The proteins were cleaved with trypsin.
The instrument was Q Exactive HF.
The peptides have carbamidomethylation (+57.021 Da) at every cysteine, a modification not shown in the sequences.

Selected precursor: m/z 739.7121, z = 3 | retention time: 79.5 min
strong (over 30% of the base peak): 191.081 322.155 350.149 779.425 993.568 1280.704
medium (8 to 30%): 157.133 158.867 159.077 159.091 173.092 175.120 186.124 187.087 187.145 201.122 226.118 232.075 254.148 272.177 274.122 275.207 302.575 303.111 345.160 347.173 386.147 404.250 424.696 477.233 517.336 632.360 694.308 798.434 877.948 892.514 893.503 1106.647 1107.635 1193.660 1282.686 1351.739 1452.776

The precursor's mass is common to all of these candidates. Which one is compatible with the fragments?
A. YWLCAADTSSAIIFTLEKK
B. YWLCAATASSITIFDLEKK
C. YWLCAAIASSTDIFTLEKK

B
Matching the b and y ions to the spectrum gives 7 for A, 15 for B and 8 for C.

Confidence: 99%
Assigned peaks: {"int AS": 159.08, "imm. W": 159.09, "int AT": 173.09, "int SI": 201.12, "int CA": 232.08, "int LC": 274.12, "y2": 275.21, "int CAA": 303.11, "a2": 322.16, "int LCA": 345.16, "b2": 350.15, "y3": 404.25, "int TIFD": 477.23, "y4": 517.34, "y5": 632.36, "b5": 694.31, "y6": 779.43, "y16^2": 877.95, "y7": 892.51, "y8": 993.57, "y9": 1106.65, "y10": 1193.66, "y11": 1280.70, "y12": 1351.74, "y13": 1452.78}